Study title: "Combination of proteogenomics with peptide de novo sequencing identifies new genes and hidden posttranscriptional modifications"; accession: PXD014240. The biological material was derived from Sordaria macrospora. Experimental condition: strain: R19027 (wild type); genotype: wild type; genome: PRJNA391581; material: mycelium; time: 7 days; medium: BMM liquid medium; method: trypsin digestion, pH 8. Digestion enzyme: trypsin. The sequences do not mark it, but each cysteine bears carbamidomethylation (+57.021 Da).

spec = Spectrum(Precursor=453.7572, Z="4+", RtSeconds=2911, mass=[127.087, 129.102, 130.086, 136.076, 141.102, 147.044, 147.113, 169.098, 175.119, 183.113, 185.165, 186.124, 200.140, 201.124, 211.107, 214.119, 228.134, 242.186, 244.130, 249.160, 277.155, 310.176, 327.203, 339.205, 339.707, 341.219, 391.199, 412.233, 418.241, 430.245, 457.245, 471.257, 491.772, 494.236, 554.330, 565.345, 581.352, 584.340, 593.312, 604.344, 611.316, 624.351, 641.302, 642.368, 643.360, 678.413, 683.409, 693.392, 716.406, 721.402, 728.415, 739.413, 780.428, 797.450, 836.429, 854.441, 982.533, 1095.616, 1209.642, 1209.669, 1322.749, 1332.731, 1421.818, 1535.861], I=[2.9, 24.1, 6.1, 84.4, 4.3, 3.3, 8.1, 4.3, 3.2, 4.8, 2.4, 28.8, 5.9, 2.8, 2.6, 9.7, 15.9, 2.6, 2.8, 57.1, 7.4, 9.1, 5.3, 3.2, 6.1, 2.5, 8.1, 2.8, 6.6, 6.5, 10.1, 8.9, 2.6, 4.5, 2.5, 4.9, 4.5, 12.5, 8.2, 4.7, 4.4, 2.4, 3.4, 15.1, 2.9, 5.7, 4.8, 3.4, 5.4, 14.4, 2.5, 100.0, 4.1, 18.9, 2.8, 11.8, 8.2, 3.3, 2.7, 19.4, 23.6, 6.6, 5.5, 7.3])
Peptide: YINVINLKDPGKFYK 99%
Calculated mass: 1810.9982 Da
Matched intensity: 76%
Protein: Poly(A)+ RNA export protein (SMACR_05598, A0A8S8ZHL0)
Position in protein: 183-197
Taxon: Sordaria macrospora
Observed mass: 1811.000 Da
Order not fixed by the main ion series: Y1-I2, G11-K12
Fragment matches:
129.102 → y1-H2O
130.086 → y1-NH3
136.076 → imm. Y
147.113 → y1
186.124 → GK internal
200.140 → IN-CO internal
214.119 → NV internal
228.134 → IN internal
242.186 → LK internal
244.130 → KD internal
249.160 → a2
277.155 → b2
310.176 → y2
327.203 → INV internal
341.219 → INL internal
391.199 → b3
430.245 → PGKF internal
457.245 → y3
471.257 → NLKD internal
491.772 → y8²⁺
593.312 → PGKFY internal
642.368 → y5
739.413 → y6
836.429 → y7-H2O
854.441 → y7
982.533 → y8
1095.616 → y9
1209.669 → y10
1322.749 → y11
1421.818 → y12
1535.861 → y13
Probable co-eluting peptide: HLQDFLSVTAAR, charge 3, m/z 453.25; its peaks: y1 175.119, y4 418.241, b4 494.236, y6 604.344, b5 641.302